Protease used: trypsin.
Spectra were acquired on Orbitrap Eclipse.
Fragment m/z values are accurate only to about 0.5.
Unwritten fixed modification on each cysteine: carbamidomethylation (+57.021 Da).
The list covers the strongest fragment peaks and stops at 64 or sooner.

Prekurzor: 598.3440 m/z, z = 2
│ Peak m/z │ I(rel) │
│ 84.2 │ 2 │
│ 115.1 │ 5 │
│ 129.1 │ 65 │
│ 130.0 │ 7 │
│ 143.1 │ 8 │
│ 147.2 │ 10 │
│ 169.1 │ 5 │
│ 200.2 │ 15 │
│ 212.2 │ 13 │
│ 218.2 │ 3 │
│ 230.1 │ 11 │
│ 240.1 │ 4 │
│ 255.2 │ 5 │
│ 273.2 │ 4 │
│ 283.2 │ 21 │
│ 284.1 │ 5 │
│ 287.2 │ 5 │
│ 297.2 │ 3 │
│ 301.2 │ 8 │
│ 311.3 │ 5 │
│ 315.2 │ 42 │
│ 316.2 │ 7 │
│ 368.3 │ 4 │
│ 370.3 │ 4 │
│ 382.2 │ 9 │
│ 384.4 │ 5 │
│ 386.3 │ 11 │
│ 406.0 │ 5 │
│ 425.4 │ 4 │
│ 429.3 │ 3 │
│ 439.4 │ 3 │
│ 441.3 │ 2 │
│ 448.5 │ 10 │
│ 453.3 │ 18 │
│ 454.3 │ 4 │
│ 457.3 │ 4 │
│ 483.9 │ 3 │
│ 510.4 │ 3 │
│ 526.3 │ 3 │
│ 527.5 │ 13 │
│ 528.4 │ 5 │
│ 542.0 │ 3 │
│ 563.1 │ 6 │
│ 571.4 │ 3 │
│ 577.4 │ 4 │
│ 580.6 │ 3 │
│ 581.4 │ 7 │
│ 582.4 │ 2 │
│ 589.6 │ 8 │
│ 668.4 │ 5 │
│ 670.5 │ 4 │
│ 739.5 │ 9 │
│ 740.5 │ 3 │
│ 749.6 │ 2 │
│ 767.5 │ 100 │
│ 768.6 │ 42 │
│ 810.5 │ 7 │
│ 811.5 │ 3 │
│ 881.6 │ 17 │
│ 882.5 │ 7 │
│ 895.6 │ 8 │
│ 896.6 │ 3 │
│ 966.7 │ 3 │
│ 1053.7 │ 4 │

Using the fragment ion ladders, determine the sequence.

The precursor appears at m/z 598.3440 with charge 2+; its neutral mass is 1194.673 Da.

Series: y; read from: C-terminus; start: water plus a proton (19.018):
y1 147.2: +128.2 = K/Q
y2 218.2: +71.0 = A
y3 315.2: +97.0 = P
y4 386.3: +71.1 = A
y5 457.3: +71.0 = A
y6 528.4: +71.1 = A
y8 670.5: +142.1 = perhaps A + A
y9 767.5: +97.0 = P
y10 895.6: +128.1 = K/Q
y11 966.7: +71.1 = A
y12 1053.7: +87.0 = S
Intact peptide (MH+) less the final y ion: 142.0 = perhaps A + A

b ions in order from the N-terminus, measured from a proton (1.007):
b2 143.1: +142.1 = perhaps A + A
b3 230.1: +87.0 = S
b4 301.2: +71.1 = A
b5 429.3: +128.1 = K/Q
b6 526.3: +97.0 = P
b8 668.4: +142.1 = perhaps A + A
b9 739.5: +71.1 = A
b10 810.5: +71.0 = A
b11 881.6: +71.1 = A
Difference between MH+ less water and the last b ion: 296.1 = an unresolved gap

Partial sequence: {142.1}SA(K/Q)P{142.1}AAAPA(K/Q).

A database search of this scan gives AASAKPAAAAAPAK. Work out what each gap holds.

- AA: calculated 142.074, observed 142.1
- AA: calculated 142.074, observed 142.1
Whole peptide: calculated 1194.672 Da, measured 1194.673.

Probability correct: 99%
Explained peaks:
ion	m/z
y9	767.5
y1-H2O	129.1
y3	315.2
y9 M+1	768.6
b4-H2O	283.2
b11	881.6
y2-H2O	200.2
b3-H2O	212.2
y12++	527.5
y4	386.3
b3	230.1
y10++	448.5
y1	147.2
b9	739.5
y10	895.6
parent-H2O++	589.6
b4	301.2
b2	143.1
y7-H2O	581.4
b10	810.5
b11 M+1	882.5
y13++	563.1
y9++	384.4
a2	115.1
y6	528.4
b8	668.4
y8	670.5
y12	1053.7
a4	273.2
y5	457.3
y4-H2O	368.3
y2	218.2
b6	526.3
y10 M+1	896.6
b5	429.3
b9 M+1	740.5
y3-H2O	297.2
y11	966.7
b10 M+1	811.5
y6-H2O	510.4
y11++	483.9